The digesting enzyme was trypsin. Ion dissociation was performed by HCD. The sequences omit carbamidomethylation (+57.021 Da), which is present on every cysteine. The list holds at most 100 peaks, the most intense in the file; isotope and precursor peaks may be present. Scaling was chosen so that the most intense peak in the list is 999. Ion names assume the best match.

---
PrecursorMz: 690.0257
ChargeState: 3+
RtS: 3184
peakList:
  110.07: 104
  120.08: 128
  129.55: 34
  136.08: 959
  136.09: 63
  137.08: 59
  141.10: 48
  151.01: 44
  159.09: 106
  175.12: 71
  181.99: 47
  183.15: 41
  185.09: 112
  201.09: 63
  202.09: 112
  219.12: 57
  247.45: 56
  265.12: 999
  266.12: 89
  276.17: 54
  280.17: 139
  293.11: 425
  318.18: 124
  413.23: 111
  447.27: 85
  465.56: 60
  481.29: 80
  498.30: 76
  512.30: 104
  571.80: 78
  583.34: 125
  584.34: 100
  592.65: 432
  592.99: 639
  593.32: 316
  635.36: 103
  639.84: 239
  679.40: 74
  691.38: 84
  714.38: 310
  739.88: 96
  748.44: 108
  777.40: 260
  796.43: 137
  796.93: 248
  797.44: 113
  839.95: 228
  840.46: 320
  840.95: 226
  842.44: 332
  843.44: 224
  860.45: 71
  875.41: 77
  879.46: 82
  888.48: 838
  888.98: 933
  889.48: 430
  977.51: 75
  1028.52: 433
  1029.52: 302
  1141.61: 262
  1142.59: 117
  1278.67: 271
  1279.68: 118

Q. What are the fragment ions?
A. 175.12 [y1 +R]; 276.17 [y2 +T]; 413.23 [y3 +H]; 512.30 [y4 +V]; 583.34 [y5 +A]; 714.38 [y6 +M]; 842.44 [y7 +Q]; 1028.52 [y8 +W]; 1141.61 [y9 +L]; 1278.67 [y10 +H]; 639.84 [y10^2]; 739.88 [y12^2 +TV]; 796.43 [y13^2 +I]; 839.95 [y14^2 +S]; 888.48 [y15^2 +P]; 592.65 [y15^3]; 293.11 [b2 +YE]; 879.46 [y15-H2O^2]; 265.12 [a2]; 185.09 [internal PS]; 635.36 [internal PSITVH]; 110.07 [imm. H]; 136.08 [imm. Y]; 159.09 [imm. W]; 137.08 [imm. Y 13C]; 266.12 [a2 13C]; 592.99 [y15^3 13C]; 593.32 [y15^3 13C2]; 796.93 [y13^2 13C]; 797.44 [y13^2 13C2]; 840.46 [y14^2 13C]; 840.95 [y14^2 13C2]; 843.44 [y7 13C]; 888.98 [y15^2 13C]; 1029.52 [y8 13C]; 1279.68 [y10 13C]

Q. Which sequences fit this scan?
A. YEPSITVHLWQMAVHTR 0.99